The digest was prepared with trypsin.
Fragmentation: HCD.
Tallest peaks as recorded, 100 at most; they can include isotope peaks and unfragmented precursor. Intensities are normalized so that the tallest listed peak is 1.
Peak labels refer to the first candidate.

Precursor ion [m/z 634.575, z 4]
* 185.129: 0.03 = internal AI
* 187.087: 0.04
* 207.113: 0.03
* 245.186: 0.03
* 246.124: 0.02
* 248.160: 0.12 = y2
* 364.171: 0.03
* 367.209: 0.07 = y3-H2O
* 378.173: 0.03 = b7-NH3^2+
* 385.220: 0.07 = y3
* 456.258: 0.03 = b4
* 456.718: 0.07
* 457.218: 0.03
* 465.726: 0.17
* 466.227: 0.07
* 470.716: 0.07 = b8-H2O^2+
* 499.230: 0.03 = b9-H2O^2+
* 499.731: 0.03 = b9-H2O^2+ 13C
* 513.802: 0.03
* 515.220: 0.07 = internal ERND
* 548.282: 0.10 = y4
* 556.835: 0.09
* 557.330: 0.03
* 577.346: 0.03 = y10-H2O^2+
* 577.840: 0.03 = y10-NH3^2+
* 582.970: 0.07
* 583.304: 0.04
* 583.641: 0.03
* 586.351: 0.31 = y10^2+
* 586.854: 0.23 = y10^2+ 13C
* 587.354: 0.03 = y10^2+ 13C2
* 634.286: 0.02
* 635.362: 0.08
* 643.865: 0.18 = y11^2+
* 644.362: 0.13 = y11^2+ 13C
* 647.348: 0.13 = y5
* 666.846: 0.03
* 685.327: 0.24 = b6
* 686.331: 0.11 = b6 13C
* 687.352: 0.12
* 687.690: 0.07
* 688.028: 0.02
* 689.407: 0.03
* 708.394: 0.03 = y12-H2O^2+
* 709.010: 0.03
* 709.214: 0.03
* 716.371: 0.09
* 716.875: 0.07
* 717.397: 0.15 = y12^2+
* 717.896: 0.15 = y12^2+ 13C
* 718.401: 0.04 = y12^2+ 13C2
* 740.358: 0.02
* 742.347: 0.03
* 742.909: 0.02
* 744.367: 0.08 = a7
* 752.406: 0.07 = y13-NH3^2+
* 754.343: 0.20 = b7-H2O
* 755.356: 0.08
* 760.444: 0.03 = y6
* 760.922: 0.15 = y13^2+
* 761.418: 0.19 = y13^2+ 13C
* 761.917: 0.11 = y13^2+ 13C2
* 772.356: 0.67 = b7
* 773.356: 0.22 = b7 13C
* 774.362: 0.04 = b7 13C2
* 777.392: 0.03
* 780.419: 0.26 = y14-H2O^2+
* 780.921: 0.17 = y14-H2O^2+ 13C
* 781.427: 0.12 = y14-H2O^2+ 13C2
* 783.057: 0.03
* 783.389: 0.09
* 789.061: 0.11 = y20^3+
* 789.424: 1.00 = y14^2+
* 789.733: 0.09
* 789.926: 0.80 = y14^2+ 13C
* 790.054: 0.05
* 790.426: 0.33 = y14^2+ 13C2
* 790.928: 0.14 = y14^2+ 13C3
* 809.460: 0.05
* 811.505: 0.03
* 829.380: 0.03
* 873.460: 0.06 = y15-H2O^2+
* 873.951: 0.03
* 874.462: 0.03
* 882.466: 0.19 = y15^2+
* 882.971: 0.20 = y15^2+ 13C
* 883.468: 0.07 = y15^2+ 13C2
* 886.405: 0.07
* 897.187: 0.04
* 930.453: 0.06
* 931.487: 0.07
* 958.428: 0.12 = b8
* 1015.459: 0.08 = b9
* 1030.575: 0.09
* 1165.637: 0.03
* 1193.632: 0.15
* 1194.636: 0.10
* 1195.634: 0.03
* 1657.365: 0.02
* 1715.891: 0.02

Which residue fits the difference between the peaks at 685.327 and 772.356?
Gap 87.029: serine (S), residue mass 87.032.

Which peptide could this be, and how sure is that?
* GLERNDSWGSFDLRAAIVYHTK, probability 99%

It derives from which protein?
FMR1-interacting protein NUFIP2 (NUFIP2, Q7Z417), residues 646 to 667.

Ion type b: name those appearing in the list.
b4, b6, b7, b8 and b9.

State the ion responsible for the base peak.
The m/z 789.424 peak is y14^2+, meaning the last 14 residues (GSFDLRAAIVYHTK), charge 2+.

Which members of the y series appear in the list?
y2, y3, y4, y5, y6, y10, y11, y12, y13, y14, y15 and y20.